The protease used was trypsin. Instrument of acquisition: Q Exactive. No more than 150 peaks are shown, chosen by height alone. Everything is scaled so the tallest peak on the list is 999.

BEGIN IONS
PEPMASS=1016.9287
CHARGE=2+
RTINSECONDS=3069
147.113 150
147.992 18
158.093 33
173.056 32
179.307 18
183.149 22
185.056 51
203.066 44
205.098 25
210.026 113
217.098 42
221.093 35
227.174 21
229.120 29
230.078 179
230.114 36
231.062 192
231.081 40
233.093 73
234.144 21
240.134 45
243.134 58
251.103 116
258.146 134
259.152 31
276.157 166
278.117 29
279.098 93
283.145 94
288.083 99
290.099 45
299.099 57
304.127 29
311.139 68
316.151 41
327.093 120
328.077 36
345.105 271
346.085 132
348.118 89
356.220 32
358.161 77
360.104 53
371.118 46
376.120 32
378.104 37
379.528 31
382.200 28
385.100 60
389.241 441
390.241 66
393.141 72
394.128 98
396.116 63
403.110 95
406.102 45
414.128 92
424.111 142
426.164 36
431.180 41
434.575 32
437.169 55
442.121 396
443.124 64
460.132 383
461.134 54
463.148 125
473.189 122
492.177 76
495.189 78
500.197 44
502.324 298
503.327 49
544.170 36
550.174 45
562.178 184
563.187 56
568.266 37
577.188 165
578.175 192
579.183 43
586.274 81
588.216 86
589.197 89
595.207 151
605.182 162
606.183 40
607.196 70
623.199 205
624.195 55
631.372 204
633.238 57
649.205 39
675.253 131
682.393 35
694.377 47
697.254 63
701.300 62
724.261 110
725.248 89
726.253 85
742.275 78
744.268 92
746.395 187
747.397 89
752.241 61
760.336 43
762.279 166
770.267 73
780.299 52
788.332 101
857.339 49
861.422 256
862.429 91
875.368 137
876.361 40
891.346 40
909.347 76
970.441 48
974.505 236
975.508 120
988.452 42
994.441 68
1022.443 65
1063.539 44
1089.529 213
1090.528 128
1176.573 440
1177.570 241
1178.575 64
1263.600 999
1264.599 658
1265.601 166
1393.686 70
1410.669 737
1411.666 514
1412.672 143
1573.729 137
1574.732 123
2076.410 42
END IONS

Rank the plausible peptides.
1) GGDDDYFSSDLDDEILEK [near certain, 99%]

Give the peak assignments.
147.11 [y(1)+] | 173.06 [internal GD] | 185.06 [internal SD-H2O] | 203.07 [internal SD] | 227.17 [internal IL] | 229.12 [internal DL] | 230.08 [b(3)+] | 231.06 [internal DD] | 231.08 [b(3)+ M+1] | 243.13 [internal EI] | 251.10 [internal DY-CO] | 258.15 [y(2)-H2O+] | 259.15 [y(2)-H2O+ M+1] | 276.16 [y(2)+] | 279.10 [internal DY] | 283.15 [internal YF-CO] | 288.08 [internal GDD] | 290.10 [internal SSD] | 311.14 [internal YF] | 316.15 [internal SDL] | 327.09 [b(4)-H2O+] | 345.11 [b(4)+] | 356.22 [internal EIL] | 358.16 [internal DEI] | 360.10 [internal DDE] | 389.24 [y(3)+] | 390.24 [y(3)+ M+1] | 394.13 [internal DDY] | 403.11 [internal GDDD] | 426.16 [internal DYF] | 431.18 [internal SDLD] | 437.17 [internal FSSD] | 442.12 [b(5)-H2O+] | 443.12 [b(5)-H2O+ M+1] | 460.13 [b(5)+] | 461.13 [b(5)+ M+1] | 473.19 [internal LDDE] | 502.32 [y(4)+] | 503.33 [y(4)+ M+1] | 605.18 [b(6)-H2O+] | 606.18 [b(6)-H2O+ M+1] | 623.20 [b(6)+] | 631.37 [y(5)+] | 742.28 [a(7)+] | 746.40 [y(6)+] | 747.40 [y(6)+ M+1] | 770.27 [b(7)+] | 861.42 [y(7)+] | 862.43 [y(7)+ M+1] | 974.51 [y(8)+] | 975.51 [y(8)+ M+1] | 1089.53 [y(9)+] | 1090.53 [y(9)+ M+1] | 1176.57 [y(10)+] | 1177.57 [y(10)+ M+1] | 1178.58 [y(10)+ M+2] | 1263.60 [y(11)+] | 1264.60 [y(11)+ M+1] | 1265.60 [y(11)+ M+2] | 1410.67 [y(12)+] | 1411.67 [y(12)+ M+1] | 1412.67 [y(12)+ M+2] | 1573.73 [y(13)+] | 1574.73 [y(13)+ M+1]

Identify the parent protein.
Uncharacterized protein (FUG_LOCUS459902, A0A2H3HB87, Gibberella zeae), residues 200 to 217.